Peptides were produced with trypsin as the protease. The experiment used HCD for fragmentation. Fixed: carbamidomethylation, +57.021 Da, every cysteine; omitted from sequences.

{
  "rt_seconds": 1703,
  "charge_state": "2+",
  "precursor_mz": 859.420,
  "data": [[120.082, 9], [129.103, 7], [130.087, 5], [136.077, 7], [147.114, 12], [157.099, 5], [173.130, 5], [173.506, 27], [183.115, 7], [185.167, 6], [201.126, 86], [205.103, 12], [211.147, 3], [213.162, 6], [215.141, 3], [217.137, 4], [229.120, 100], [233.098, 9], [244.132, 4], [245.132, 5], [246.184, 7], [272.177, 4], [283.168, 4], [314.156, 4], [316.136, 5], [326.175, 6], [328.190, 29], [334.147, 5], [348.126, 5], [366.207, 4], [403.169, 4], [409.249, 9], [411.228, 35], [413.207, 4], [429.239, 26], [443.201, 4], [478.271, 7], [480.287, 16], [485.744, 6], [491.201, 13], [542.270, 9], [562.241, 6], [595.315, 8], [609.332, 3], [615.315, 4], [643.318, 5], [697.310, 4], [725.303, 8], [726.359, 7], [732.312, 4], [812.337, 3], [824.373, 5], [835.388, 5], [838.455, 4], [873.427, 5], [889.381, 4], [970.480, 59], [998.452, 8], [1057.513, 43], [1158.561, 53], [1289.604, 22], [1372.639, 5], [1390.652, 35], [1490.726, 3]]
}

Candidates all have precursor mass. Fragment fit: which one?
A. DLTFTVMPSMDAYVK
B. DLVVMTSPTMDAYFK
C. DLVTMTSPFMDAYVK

It is C, DLVTMTSPFMDAYVK. Matched b and y ions per candidate: 7 for A, 5 for B and 16 for C.

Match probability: 0.99
Peak labels: y1 at 147.114, y2 at 246.184, y3 at 409.249, y4 at 480.287, y5 at 595.315, y6 at 726.359, y7 at 873.427, y8 at 970.480, y8 2+ at 485.744, y9 at 1057.513, y10 at 1158.561, y11 at 1289.604, y12 at 1390.652, b2 at 229.120, b3 at 328.190, b4 at 429.239, y1-H2O at 129.103, y1-NH3 at 130.087, y12-H2O at 1372.639, b4-H2O at 411.228, b5-H2O at 542.270, b6-H2O at 643.318, a2 at 201.126, internal LV-CO at 185.167, internal TM-CO at 205.103, internal LV at 213.162, internal PF-CO at 217.137, internal TM at 233.098, internal PF at 245.132, internal TMT-H2O at 316.136, internal TMT at 334.147, internal PFMD at 491.201, internal PFMDA at 562.241, internal PFMDAY at 725.303, F immonium at 120.082, Y immonium at 136.077